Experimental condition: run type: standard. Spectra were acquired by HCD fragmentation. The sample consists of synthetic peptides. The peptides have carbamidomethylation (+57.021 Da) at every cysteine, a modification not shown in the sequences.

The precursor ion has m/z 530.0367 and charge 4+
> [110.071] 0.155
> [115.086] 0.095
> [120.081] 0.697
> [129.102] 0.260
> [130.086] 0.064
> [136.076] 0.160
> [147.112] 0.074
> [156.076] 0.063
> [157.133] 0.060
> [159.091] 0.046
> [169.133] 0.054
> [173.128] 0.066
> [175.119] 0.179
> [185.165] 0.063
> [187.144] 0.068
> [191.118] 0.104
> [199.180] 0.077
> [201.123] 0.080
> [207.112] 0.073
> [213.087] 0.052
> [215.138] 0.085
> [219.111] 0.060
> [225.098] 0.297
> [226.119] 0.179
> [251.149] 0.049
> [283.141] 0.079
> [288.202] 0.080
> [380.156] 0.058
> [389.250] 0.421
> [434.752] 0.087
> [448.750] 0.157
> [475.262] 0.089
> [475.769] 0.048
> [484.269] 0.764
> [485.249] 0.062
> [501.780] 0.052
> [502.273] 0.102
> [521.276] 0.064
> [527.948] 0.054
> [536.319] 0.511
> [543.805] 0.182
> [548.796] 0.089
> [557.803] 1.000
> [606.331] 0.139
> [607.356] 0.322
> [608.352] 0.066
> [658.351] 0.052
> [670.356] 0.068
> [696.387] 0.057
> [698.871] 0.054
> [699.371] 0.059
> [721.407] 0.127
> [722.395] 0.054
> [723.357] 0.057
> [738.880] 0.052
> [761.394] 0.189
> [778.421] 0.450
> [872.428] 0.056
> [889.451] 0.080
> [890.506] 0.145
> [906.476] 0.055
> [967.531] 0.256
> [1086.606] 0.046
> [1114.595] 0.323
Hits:
- SHSTIRTLAFPQGNAFTIR 99%
Molecular formula: C94H149N29O27
Calculated monoisotopic mass: 2116.1178 Da
Mass error: -0.0 ppm
Matched intensity: 74%
Backbone bonds with an ion: 12 of 18
Neutral mass: 2116.118 Da
Order not fixed by the main ion series: S1-H2, S3-L8
Fragment annotation:
110.071 H immonium
120.081 F immonium
175.119 y1
187.144 internal TI-CO
191.118 internal AF-CO
215.138 internal TI
219.111 internal AF
225.098 b2
226.119 internal PQ
283.141 internal PQG
288.202 y2
389.250 y3
448.750 b8++
475.262 b9-H2O++
484.269 b9++
502.273 y9++
527.948 b15+++
536.319 y4
548.796 b10-H2O++
557.803 b10++
606.331 b11++
607.356 y5
670.356 b12++
698.871 b13++
699.371 b13++ iso1
761.394 y7-NH3
778.421 y7
889.451 y8-NH3
906.476 y8
967.531 b9
1086.606 a10
1114.595 b10